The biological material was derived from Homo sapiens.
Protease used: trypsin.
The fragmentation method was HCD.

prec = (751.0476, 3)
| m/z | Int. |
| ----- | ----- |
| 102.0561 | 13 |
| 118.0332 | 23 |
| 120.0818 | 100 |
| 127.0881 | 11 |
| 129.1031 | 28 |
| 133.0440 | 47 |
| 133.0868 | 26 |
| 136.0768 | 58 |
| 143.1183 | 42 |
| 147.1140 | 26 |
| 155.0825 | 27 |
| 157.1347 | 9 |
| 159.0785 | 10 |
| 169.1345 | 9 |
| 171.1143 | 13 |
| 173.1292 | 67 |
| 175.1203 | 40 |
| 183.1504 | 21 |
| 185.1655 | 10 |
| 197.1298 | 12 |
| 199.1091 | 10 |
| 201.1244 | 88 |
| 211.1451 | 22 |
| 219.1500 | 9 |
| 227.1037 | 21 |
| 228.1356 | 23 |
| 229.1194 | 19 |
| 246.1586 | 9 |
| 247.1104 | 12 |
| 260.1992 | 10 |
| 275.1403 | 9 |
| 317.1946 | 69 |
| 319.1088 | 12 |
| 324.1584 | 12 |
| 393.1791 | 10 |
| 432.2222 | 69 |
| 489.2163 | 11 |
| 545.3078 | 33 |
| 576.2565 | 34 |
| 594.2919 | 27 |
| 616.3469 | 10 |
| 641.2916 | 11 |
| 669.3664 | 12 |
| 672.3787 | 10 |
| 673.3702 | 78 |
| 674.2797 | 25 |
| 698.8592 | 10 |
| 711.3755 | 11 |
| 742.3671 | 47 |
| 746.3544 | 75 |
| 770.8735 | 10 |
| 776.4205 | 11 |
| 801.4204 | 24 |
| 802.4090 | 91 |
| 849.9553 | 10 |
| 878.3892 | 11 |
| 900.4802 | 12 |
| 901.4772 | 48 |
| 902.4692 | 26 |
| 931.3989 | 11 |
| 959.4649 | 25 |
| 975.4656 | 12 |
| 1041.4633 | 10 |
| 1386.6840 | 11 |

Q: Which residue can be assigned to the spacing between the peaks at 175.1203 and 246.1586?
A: Subtraction gives 71.0383, which matches the residue mass of alanine (A) (71.0371).

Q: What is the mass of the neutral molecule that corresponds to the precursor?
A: A neutral mass of 2250.121 Da follows from (m/z − 1.00728) × 3.

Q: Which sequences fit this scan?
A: TVYTFVGPPEC(+57.02)VVEGALN(+0.98)AAR, probability 0.99

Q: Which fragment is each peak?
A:
| m/z | ion |
|---|---|
| 102.0561 | imm. E |
| 120.0818 | imm. F |
| 127.0881 | int. GP-28 |
| 133.0440 | imm. C(cam) |
| 136.0768 | imm. Y |
| 155.0825 | int. GP |
| 173.1292 | a2 |
| 175.1203 | y1 |
| 199.1091 | int. PE-28 |
| 201.1244 | b2 |
| 227.1037 | int. PE |
| 229.1194 | int. VE |
| 246.1586 | y2 |
| 317.1946 | y3 |
| 324.1584 | int. PPE |
| 432.2222 | y4 |
| 545.3078 | y5 |
| 594.2919 | b5-18 |
| 616.3469 | y6 |
| 673.3702 | y7 |
| 711.3755 | b6 |
| 742.3671 | y14^2+ |
| 770.8735 | y15^2+ |
| 802.4090 | y8 |
| 901.4772 | y9 |
| 1386.6840 | y13 |

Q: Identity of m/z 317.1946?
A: m/z 317.1946 is due to y3, that is, the last 3 residues (AAR), charge 1+.

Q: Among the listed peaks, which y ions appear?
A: y1, y2, y3, y4, y5, y6, y7, y8, y9, y13, y14 and y15.